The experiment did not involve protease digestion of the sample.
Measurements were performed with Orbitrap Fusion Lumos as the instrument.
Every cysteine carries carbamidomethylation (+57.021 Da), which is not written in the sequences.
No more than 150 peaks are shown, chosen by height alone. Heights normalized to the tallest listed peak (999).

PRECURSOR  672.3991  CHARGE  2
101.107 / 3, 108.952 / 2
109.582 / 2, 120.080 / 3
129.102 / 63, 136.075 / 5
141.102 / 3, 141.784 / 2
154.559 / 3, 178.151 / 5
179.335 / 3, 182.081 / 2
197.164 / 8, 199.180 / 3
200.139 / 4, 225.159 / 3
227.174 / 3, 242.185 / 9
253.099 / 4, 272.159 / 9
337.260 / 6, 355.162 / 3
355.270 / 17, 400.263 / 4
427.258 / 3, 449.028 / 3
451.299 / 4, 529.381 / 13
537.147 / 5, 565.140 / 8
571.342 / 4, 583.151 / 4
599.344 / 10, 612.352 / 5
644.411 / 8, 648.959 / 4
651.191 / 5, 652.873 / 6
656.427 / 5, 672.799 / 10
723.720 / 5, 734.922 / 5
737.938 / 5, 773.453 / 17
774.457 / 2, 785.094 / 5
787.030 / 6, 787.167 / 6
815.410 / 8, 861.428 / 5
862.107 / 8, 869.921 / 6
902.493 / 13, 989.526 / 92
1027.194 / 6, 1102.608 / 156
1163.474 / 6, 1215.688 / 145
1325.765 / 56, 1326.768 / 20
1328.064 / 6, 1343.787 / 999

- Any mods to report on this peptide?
  The answer is no.

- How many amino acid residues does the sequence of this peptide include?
  The peptide is 11 residues long.

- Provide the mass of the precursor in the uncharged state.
  The expression (m/z − 1.00728) × 2 evaluates to 1342.784 Da.

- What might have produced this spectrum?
  KLISEEDLLRK
Match confidence: 0.99

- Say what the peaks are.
  a1+ (101.11), y1-H2O+ (129.10), b2-NH3+ (225.16), b2+ (242.19), b3-H2O+ (337.26), b3+ (355.27), y4+ (529.38), b5+ (571.34), b10++ (599.34), y5+ (644.41), y6+ (773.45), y6+ iso1 (774.46), b7+ (815.41), y7+ (902.49), y8+ (989.53), y9+ (1102.61), y10+ (1215.69), prec+ (1343.79)

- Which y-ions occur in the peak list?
  y4, y5, y6, y7, y8, y9 and y10.

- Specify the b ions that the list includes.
  b2, b3, b5, b7 and b10.

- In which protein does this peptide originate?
  Myc proto-oncogene protein (MYC, P01106), residues 427 to 437.

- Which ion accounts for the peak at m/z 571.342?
  m/z: 571.342 | Ion: b5+ | Description: the first 5 residues (KLISE), charge 1+